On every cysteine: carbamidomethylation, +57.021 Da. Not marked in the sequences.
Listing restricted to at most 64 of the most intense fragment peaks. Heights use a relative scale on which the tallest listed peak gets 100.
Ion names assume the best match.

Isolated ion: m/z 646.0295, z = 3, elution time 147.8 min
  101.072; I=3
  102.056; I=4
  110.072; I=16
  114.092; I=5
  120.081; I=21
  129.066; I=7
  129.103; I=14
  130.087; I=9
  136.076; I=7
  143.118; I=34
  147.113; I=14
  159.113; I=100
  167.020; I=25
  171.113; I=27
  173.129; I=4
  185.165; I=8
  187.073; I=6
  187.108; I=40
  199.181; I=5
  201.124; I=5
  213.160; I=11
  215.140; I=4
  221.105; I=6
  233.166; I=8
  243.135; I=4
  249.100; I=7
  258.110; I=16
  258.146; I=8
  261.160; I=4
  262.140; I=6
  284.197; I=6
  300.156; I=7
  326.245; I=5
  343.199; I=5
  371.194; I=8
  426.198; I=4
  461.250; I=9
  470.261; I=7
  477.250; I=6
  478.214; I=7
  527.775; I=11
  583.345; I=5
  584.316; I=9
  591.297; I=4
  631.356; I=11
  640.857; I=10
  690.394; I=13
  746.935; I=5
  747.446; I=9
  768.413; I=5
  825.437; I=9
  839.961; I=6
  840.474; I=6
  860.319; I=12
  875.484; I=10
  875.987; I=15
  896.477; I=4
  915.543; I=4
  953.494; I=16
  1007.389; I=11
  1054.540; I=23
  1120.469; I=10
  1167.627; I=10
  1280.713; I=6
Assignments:
ion	m/z
y4	461.250
y6 +GI	631.356
y7 +H	768.413
y8 +G	825.437
y9 +A	896.477
y10 +G	953.494
y10(2+)	477.250
y11 +T	1054.540
y11(2+)	527.775
y12 +I	1167.627
y12(2+)	584.316
y13 +L	1280.713
y13(2+)	640.857
y14(2+) +V	690.394
y15(2+) +I	746.935
y17(2+) +GE	839.961
y18(2+) +A	875.484
b2 +SV	187.108
b3 +A	258.146
y1-18	102.056
b5-18	426.198
a2	159.113
internal AG	129.066
internal VA-28	143.118
internal VA	171.113
internal IV-28	185.165
internal GE	187.073
internal IV	213.160
internal IT	215.140
internal EI	243.135
internal AGE	258.110
internal GEI	300.156
internal IVL	326.245
internal ITGA	343.199
internal AGEI	371.194
immonium Q	101.072
immonium H	110.072
y18(2+) isotope	875.987
Possible identities: {"SVAGEIVLITGAGHGIGRQT": 0.99}
Molecular formula: C83H142N26O27 | Protein match: 17-beta-hydroxysteroid dehydrogenase 13 (HSD17B13, Q7Z5P4) | Species: Homo sapiens | Observed mass: 1935.067 Da | Order not fixed by the main ion series: S1-V2, G4-E5, G15-I16, G17-T20

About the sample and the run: Sample from Homo sapiens. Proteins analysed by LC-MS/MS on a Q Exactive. Recorded for this sample: method: Q Exactive, LC-MS/MS. Dissociation method: HCD.